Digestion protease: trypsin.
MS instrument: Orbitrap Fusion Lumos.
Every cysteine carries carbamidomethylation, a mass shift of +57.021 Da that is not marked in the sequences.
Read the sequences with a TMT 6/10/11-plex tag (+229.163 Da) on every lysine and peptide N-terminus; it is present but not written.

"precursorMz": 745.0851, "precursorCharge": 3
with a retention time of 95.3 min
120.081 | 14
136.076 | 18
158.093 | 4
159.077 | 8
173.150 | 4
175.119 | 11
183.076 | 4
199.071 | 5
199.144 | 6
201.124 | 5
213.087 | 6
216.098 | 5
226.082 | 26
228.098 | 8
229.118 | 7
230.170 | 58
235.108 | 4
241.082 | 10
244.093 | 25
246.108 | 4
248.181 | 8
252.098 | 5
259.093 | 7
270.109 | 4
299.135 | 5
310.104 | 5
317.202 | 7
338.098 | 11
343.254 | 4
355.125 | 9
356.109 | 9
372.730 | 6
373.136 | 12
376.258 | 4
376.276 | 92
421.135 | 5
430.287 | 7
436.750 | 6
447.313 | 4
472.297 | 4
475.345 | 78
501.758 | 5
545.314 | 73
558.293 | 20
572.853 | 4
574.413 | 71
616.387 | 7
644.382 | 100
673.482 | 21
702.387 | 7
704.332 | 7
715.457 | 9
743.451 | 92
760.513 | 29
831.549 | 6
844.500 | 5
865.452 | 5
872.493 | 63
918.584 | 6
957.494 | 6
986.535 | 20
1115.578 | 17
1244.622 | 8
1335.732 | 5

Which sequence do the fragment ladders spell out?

Neutral mass 2232.233 Da (precursor m/z 745.0851, 3+).

y fragments, read from the C-terminus, starting with one water and one proton (19.018):
y1 376.276: +357.258 = K(+229.16)
y2 475.345: +99.069 = V
y3 574.413: +99.068 = V
y4 673.482: +99.069 = V
y5 760.513: +87.031 = S
y6 831.549: +71.036 = A
y7 918.584: +87.035 = S
Whole peptide (MH+) minus the last y ion: 1314.66 = a gap, not read here

Starting from a proton (1.007), the b series reads from the N-terminus:
b1 317.202: +316.195 = S with the terminal +229.16
b2 430.287: +113.085 = L/I
b3 545.314: +115.027 = D
b4 644.382: +99.068 = V
b5 743.451: +99.069 = V
b6 872.493: +129.042 = E
b7 986.535: +114.042 = N
b8 1115.578: +129.043 = E
b9 1244.622: +129.044 = E

Given the precursor mass, the b ion at 1244.622 and the y ion at 918.584 break bonds that are 71.04 apart: A

The peptide matched here is SIDVVENEEASASVVVK; its mass is calculated as 2232.225 Da. The mass differences alone cannot distinguish L from I.

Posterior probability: 0.99
Peaks accounted for: int. AS at 159.077 | int. VV at 199.144 | int. ID-CO at 201.124 | int. EN-CO at 216.098 | int. EN-H2O at 226.082 | int. SAS-H2O at 228.098 | int. ID at 229.118 | tag ion at 230.170 | int. EE-H2O at 241.082 | int. EN at 244.093 | int. SAS at 246.108 | int. EE at 259.093 | b1 at 317.202 | int. ENE-H2O at 355.125 | int. ENE at 373.136 | y1 at 376.276 | b2 at 430.287 | y2 at 475.345 | b3 at 545.314 | y3 at 574.413 | a4 at 616.387 | b4 at 644.382 | y4 at 673.482 | a5 at 715.457 | b5 at 743.451 | y5 at 760.513 | y6 at 831.549 | a6 at 844.500 | b6 at 872.493 | y7 at 918.584 | b7 at 986.535 | b8 at 1115.578 | b9 at 1244.622